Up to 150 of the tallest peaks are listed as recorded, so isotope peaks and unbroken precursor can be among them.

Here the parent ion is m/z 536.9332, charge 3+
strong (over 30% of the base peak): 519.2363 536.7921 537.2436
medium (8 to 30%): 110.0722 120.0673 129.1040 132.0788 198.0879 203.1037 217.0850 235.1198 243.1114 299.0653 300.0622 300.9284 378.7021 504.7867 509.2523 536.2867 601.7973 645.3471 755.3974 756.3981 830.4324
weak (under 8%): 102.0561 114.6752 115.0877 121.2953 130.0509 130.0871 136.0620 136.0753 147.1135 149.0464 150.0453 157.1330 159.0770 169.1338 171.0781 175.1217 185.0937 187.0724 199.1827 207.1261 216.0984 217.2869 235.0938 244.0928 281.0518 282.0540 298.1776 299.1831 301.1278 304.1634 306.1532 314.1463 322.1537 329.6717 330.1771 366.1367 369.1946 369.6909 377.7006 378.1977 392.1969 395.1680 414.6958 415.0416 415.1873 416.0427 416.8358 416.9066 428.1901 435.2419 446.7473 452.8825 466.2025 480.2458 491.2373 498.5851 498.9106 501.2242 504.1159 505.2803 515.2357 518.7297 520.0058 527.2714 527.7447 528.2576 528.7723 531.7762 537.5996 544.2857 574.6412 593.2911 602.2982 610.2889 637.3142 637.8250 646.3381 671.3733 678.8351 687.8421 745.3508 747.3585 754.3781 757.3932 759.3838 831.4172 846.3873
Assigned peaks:
y1 +T 120.0673
y2 +D 235.0938
b5 610.2889
b6 +H 747.3585
b9^2+ +IVQ 544.2857
b10^2+ +D 601.7973
b11^2+ +A 637.3142
b12^2+ +T 687.8421
b13^2+ +D 745.3508
y1-H2O 102.0561
y2-H2O 217.0850
y9-H2O^2+ 491.2373
b10-NH3^2+ 593.2911
b12-H2O^2+ 678.8351
immonium H 110.0722
b10^2+ isotope 602.2982
First choice: KTQDHHIVQDATDT
P(correct): 75%
Could also be: none
Observed mass: 1607.778 Da

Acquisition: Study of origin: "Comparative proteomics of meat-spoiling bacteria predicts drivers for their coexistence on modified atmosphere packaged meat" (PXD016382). Experimental condition: material: bacterial cells; medium: meat simulation medium; time: exponential growth phase. Enzyme: trypsin. Instrument: Q Exactive HF-X (fragmentation by HCD).